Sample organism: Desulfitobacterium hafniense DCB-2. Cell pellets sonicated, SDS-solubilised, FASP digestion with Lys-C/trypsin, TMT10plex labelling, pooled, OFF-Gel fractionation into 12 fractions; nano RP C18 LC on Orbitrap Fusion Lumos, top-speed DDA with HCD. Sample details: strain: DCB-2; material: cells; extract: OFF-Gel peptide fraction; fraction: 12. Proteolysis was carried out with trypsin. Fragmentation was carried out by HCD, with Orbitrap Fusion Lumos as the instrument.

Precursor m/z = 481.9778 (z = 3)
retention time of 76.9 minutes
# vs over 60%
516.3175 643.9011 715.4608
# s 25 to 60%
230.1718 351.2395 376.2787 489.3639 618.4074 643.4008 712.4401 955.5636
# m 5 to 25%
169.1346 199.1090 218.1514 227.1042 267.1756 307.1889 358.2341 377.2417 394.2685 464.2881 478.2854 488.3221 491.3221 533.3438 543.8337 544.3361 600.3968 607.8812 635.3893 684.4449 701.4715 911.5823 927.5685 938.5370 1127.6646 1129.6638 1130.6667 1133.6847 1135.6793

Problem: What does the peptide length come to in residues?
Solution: 8 residues in total.

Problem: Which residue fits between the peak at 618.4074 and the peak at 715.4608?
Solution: Gap of 97.0534 observed, consistent with residue mass 97.0528 for proline (P).

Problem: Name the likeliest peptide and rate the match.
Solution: [TMT6plex]-FRPVPEIK[TMT6plex]
Assignment confidence: 99%
Alternatives: nothing close

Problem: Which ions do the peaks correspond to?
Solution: 199.11 (internal PE-CO); 227.10 (internal PE); 230.17 (whole tag); 267.18 (b2 2+); 307.19 (b3-NH3 2+); 358.23 (y4 2+); 376.28 (y1); 377.24 (b1); 478.29 (b6 2+); 489.36 (y2); 516.32 (b2-NH3); 533.34 (b2); 600.40 (y3-H2O); 618.41 (y3); 712.44 (b4-NH3); 715.46 (y4); 911.58 (y6); 927.57 (a6); 938.54 (b6-NH3); 955.56 (b6)

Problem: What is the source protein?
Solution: Alkaline-shock protein (Dhaf_3506, B8FQ63), residues 117 to 124.